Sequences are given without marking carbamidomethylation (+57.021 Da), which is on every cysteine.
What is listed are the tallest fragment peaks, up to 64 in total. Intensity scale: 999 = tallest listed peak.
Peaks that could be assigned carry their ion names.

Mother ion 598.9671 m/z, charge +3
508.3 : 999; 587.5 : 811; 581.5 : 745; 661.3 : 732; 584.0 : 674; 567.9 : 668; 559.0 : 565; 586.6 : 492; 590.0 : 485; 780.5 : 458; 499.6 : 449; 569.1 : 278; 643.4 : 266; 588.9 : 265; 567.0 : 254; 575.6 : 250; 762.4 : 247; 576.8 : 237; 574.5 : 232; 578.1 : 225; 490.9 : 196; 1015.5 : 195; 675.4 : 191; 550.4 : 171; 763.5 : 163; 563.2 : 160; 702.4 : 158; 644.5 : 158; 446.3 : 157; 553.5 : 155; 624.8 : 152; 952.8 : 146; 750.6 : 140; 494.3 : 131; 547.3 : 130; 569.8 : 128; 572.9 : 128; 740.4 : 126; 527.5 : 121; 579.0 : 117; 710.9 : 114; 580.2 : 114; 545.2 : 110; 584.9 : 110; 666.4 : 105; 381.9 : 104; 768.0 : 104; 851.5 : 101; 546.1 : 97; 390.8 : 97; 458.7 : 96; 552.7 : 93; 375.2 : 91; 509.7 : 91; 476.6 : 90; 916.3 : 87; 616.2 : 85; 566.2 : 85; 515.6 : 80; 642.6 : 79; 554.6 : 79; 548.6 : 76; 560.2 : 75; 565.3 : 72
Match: no confident match
Observed mass: 1793.879 Da

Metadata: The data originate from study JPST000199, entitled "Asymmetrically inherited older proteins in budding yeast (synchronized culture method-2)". Material from Saccharomyces cerevisiae was analysed. Recorded for this sample: run type: fraction series; material: mother cells; time: one synchronized cell cycle from virgin G1 cells; fraction: 20. The proteins had been digested by trypsin. Data acquired on LTQ Orbitrap. Fragment masses are of low resolution, good to about 0.5 m/z.